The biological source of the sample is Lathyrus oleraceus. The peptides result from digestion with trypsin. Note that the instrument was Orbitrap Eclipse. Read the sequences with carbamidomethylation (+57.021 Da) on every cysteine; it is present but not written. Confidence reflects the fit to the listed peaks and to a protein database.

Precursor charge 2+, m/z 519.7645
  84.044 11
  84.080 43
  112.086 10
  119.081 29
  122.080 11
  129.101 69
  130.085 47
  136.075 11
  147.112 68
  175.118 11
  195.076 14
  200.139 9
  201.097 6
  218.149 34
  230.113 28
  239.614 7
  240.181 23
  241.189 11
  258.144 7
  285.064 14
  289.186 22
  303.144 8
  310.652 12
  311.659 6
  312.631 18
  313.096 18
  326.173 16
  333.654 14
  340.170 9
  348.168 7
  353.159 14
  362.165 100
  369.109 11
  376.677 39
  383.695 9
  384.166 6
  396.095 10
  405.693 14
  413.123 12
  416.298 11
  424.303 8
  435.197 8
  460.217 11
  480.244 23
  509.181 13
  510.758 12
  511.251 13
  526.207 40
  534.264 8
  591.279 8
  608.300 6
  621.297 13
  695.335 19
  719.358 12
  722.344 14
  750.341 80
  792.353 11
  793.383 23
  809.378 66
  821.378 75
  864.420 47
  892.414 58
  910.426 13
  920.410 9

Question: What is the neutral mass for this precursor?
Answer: 1037.514 Da, from (m/z − 1.00728) × 2.

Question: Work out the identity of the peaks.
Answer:
147.11 → y1 +K
218.15 → y2 +A
289.19 → y3 +A
719.36 → y7
435.20 → b3 +YRD
534.26 → b4 +V
621.30 → b5 +S
750.34 → b6 +E
821.38 → b7 +A
892.41 → b8 +A
129.10 → y1-H2O
130.09 → y1-NH3
200.14 → y2-H2O
303.14 → b2-NH3
722.34 → a6
793.38 → a7
864.42 → a8
510.76 → precursor-H2O++
511.25 → precursor-NH3++
84.04 → Imm-E-H2O
84.08 → Imm-K-NH3
112.09 → Imm-R-NH3
136.08 → Imm-Y

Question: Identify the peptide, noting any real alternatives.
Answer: {"YRDVSEAAK": "99%"}

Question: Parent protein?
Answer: Protein phosphatase (KIW84_054374, A0A9D5AHD3, Pisum sativum), residues 243 to 251; the same sequence is also encoded elsewhere (other genes: 1).